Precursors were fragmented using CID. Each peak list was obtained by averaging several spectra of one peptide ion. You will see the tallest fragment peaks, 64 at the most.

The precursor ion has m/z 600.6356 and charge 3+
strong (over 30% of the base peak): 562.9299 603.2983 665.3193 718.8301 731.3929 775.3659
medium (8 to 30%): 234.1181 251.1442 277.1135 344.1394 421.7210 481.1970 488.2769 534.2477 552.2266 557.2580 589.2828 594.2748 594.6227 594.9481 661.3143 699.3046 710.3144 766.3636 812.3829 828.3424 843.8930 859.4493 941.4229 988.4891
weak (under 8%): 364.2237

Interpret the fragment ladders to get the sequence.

Given a precursor m/z of 600.6356 and a charge of 3+, the neutral mass equals 1798.885 Da.

The y series goes from the C-terminus, and its starting value is water plus a proton (19.018):
y(n) 488.2769: +469.2591 = a gap, left open
y(n) 603.2983: +115.0214 = D
y(n) 731.3929: +128.0946 = K
y(n) 859.4493: +128.0564 = Q
y(n) 988.4891: +129.0398 = E
Gap between the last y ion and the whole peptide (MH+): 811.40 = a gap, left open

b-ion series, N-terminus onward, starting at 1.007 (a proton):
b2 251.1442: +250.1369 = tentatively H + L/I, order unknown
b3 364.2237: +113.0795 = L/I
b5 594.2748: +230.0511 = perhaps D + D
b6 665.3193: +71.0445 = A
b7 812.3829: +147.0636 = F
b8 941.4229: +129.0400 = E

The steps fix <250.1369>L<230.0511>AFEQKD<469.2591>, where a mass stands for residues that they leave open. Mass does not tell L from I, so L stands for either.

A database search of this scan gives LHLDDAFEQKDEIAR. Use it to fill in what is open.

250.1369: LH, 250.143 by calculation
230.0511: DD, 230.054 by calculation
469.2591: EIAR, 469.265 by calculation
The whole peptide comes to 1798.885 Da, against 1798.885 measured.

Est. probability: 99%
Interpreted peaks: 251.1442 is b2, 277.1135 is int FE, 344.1394 is int LDD, 364.2237 is b3, 421.7210 is y7-17^2, 481.1970 is int HLDD, 488.2769 is y4, 562.9299 is y14^3, 594.2748 is b5, 594.6227 is parent-18^3, 594.9481 is parent-17^3, 603.2983 is y5, 661.3143 is y11^2, 665.3193 is b6, 710.3144 is y12-17^2, 718.8301 is y12^2, 731.3929 is y6, 766.3636 is y13-18^2, 775.3659 is y13^2, 812.3829 is b7, 843.8930 is y14^2, 859.4493 is y7, 941.4229 is b8, 988.4891 is y8